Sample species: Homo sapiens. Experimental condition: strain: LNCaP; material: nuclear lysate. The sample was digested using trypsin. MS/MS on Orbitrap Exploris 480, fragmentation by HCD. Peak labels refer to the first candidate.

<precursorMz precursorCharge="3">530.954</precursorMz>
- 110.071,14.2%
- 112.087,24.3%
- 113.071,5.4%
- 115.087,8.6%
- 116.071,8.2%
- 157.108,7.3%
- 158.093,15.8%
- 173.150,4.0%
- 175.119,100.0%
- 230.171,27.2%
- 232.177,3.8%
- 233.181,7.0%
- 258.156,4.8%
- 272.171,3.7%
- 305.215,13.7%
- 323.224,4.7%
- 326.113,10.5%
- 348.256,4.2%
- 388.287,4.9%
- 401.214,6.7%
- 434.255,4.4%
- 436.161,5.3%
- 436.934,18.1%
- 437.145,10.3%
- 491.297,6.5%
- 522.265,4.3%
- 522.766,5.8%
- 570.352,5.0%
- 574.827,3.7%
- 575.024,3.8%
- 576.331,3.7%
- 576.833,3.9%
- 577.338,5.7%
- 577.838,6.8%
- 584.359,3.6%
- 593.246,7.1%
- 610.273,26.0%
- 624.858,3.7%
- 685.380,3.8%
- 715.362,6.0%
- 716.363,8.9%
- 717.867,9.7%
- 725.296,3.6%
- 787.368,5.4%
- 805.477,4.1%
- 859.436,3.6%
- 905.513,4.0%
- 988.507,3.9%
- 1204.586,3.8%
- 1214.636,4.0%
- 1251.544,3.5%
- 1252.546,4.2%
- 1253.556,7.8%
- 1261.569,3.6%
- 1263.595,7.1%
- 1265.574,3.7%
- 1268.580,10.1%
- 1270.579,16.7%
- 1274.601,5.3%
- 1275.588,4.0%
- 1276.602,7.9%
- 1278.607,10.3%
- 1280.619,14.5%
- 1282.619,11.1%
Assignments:
  175.119 y1
  610.273 y4
  112.087 imm. R-NH3
  158.093 y1-NH3
  305.215 whole tag
  326.113 y2
  437.145 y3-NH3
  157.108 y1-H2O
  593.246 y4-NH3
  491.297 b3++
  436.161 y3-H2O
  434.255 b1
  624.858 b5-NH3++
  725.296 y5
First choice: (tmtpro)-EK(tmtpro)DRQC(triox)R
Reliability: highly likely
Modified residues: a TMTpro tag on the N-terminus, a TMTpro tag on K2 and trioxidation on C6 | Molecular formula: C51[13C]14H113N17[15N]4O22S | Calculated mass: 1589.8441 Da | Share of listed intensity explained: 41% | Protein match: Serine hydroxymethyltransferase, mitochondrial (SHMT2, P34897) | Location: 63-69 | Precursor neutral mass: 1589.840 Da | Order not shown by the fragments: R4-Q5